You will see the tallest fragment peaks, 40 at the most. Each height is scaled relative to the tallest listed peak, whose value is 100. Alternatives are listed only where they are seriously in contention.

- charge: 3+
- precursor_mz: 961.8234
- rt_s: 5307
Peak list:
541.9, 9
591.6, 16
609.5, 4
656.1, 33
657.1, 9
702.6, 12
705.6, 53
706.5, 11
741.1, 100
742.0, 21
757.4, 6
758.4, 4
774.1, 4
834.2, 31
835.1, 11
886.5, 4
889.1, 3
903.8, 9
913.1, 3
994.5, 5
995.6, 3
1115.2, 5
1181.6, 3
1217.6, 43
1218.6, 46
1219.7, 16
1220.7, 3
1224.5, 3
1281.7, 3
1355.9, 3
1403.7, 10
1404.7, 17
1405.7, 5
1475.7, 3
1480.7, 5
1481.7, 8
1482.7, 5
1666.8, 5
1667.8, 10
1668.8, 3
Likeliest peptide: (+304.21)-AAGSSGFEAVEVAWPYAETPEALAR, probability 0.90
Mods: a TMTpro tag on the N-terminus | Mass error: +2.5 ppm | Explained intensity: 69% | Backbone bonds with an ion: 7 of 24 | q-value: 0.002 | Protein match: Putative hydroxypyruvate isomerase (HYI, Q5T013) | Organism: Homo sapiens | Precursor neutral mass: 2882.448 Da
Fragment matches: 741.1 is b13++; 705.6 is b12++; 1218.6 is b21-H2O++; 1217.6 is y11; 656.1 is b11++ or y6; 834.2 is b14++; 702.6 is y12++; 1403.7 is y12; 541.9 is b9++; 757.4 is y7; 994.5 is b8-NH3; 1666.8 is b14; 1480.7 is b13; 609.5 is y11++; 886.5 is y8; 758.4 is y7 M+1; 1181.6 is b10; 995.6 is b8-NH3 M+1

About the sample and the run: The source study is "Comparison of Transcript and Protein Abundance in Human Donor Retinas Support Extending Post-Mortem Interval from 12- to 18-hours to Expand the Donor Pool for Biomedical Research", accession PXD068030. The sample was sourced from Homo sapiens. Sample conditions: material: retina (macular punch inferior to fovea); mixed in multiplex: post-mortem interval 12 h and 18 h, 7 donors; fraction: high pH fraction 22% acetonitrile. Digestion was done with trypsin. How were the spectra acquired? On Orbitrap Eclipse, using CID. Low-resolution MS/MS; allow 0.5 m/z on fragment masses.